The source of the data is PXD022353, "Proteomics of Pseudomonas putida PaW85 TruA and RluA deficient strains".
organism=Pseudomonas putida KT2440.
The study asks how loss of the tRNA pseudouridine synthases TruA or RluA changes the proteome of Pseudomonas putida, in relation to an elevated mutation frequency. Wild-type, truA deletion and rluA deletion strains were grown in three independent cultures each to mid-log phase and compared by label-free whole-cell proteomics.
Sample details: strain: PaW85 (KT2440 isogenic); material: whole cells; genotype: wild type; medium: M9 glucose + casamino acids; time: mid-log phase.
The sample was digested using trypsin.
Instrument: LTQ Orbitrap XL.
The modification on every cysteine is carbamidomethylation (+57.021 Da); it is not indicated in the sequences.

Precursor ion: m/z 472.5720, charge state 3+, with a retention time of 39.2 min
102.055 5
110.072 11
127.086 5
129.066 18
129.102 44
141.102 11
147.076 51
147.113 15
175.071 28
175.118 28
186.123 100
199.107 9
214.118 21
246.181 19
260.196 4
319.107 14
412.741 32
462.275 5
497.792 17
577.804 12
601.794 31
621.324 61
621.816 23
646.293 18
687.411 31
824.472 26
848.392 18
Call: SSSCAVHALKAER
Match probability: 99%
Monoisotopic mass: 1414.6987 Da | Bond coverage: 7 of 12 | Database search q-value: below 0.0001 | From protein: Uncharacterized protein (PP_5451, A0A140FW01) | Location: 44-56
Explained peaks: 102.055 (immonium E), 110.072 (immonium H), 147.076 (a2), 175.071 (b2), 175.118 (y1), 319.107 (internal SCA), 412.741 (y7 2+), 462.275 (y8 2+), 497.792 (y9 2+), 577.804 (y10 2+), 621.324 (y11 2+), 687.411 (y6), 824.472 (y7)